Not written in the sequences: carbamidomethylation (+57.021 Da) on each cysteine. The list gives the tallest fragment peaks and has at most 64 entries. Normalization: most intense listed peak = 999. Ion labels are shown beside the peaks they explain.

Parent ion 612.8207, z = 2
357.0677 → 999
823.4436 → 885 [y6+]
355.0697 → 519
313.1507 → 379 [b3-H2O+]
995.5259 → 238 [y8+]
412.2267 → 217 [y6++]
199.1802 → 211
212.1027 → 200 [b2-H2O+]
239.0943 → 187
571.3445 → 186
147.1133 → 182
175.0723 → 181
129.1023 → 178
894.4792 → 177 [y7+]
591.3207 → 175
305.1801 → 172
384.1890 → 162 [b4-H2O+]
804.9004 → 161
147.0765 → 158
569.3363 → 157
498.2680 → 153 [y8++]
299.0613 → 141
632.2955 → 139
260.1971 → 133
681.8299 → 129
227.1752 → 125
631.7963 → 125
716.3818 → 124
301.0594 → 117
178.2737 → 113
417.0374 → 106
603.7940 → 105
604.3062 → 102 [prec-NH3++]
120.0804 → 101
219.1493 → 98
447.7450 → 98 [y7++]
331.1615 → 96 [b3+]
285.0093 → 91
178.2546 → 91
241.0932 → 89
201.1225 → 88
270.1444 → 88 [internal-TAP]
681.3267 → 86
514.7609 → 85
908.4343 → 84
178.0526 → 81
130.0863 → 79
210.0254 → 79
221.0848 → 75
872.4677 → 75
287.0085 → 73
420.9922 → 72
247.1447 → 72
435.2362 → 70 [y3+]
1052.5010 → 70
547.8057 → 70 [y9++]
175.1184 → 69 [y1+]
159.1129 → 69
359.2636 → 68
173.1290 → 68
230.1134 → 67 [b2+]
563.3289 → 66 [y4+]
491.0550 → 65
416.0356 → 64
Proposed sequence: [+43.0058]-SVTAPYKYPR (85%); else another sequence or form (15%)
Mods: carbamylation on the N-terminus
Theoretical neutral mass: 1223.6299 Da
Mass error: -2.5 ppm
Explained intensity: 32%
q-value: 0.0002
Observed mass: 1223.627 Da
Order not shown by the fragments: P5-Y6, Y8-P9

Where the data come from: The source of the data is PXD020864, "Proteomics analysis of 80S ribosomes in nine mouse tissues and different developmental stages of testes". Organism: Mus musculus. The enzyme used for digestion was trypsin. Instrument and fragmentation method: Orbitrap Fusion Lumos, HCD.